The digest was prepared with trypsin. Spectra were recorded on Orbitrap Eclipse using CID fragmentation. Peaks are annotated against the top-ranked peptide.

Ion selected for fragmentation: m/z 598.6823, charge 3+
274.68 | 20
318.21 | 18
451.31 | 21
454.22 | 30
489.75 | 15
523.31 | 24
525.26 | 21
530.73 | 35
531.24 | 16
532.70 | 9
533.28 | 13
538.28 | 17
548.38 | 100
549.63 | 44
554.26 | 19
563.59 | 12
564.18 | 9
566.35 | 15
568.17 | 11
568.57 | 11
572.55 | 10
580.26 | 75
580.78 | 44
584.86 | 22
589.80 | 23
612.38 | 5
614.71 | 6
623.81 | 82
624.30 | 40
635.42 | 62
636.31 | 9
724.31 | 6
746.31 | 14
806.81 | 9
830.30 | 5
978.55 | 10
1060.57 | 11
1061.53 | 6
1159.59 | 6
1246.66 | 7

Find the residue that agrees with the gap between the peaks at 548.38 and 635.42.
Difference 87.04, in line with serine (S) (residue mass 87.03).

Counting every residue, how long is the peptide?
It contains 11 residues.

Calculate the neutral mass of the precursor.
First m/z − 1.00728, then × 3: 1793.025 Da.

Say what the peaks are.
451.31,y1
548.38,y2
274.68,y2++
635.42,y3
318.21,y3++
523.31,b2
1060.57,b7
1159.59,b8
1246.66,b9

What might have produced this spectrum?
[+304.2071]-FAPPLDDVSPK[+304.2071]
P(correct): 99%

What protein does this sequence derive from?
Cytochrome bc1 complex cytochrome c subunit (KY5_2135c, A0A291Q6P0), residues 173 to 183.

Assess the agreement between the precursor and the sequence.
m/z calculated: 598.6813. Resulting error: +1.7 ppm.

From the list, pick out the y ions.
y1, y2 and y3.

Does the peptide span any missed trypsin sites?
Zero.